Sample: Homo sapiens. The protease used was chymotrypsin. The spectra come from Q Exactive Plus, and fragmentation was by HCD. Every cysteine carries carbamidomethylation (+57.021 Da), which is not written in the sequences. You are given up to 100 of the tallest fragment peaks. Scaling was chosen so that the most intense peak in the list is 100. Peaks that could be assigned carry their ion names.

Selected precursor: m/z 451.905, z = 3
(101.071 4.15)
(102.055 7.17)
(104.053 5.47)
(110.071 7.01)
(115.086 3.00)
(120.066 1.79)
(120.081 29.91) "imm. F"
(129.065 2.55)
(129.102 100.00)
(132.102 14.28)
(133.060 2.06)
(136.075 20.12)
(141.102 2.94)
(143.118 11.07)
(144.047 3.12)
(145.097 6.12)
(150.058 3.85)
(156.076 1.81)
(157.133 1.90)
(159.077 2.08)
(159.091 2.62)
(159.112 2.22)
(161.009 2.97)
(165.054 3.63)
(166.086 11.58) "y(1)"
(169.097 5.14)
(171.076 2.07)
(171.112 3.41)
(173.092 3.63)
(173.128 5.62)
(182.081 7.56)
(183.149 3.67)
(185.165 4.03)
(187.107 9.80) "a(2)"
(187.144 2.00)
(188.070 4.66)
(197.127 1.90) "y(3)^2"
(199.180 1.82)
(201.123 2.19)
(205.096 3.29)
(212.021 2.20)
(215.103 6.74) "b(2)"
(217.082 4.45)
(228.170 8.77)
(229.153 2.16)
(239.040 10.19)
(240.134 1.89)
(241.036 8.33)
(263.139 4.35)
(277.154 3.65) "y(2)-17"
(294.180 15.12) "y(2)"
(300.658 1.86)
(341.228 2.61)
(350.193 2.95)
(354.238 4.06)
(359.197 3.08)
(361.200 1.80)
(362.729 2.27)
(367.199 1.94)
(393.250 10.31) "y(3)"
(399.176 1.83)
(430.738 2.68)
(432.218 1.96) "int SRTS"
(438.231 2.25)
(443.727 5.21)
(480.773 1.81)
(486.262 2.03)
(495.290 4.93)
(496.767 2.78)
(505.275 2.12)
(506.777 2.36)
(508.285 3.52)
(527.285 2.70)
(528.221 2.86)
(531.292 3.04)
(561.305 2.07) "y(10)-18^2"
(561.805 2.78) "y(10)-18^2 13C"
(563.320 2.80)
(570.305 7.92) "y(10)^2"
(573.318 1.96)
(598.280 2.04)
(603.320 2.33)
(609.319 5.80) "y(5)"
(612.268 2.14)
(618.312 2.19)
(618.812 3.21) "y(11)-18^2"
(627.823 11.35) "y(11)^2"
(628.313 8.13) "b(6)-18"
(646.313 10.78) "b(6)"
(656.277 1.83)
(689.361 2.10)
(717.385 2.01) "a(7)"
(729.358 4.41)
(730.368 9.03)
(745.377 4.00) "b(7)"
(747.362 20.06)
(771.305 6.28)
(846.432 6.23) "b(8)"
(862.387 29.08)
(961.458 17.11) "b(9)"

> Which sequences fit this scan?
VDSRTSVTDVKF
Match confidence: 0.99

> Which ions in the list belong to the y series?
y1, y2, y3, y5, y10 and y11.

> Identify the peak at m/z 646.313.
m/z 646.313 = b(6); the first 6 residues (VDSRTS), charge 1+.

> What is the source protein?
Nucleoporin SEH1 (SEH1L, Q96EE3), residues 110 to 121.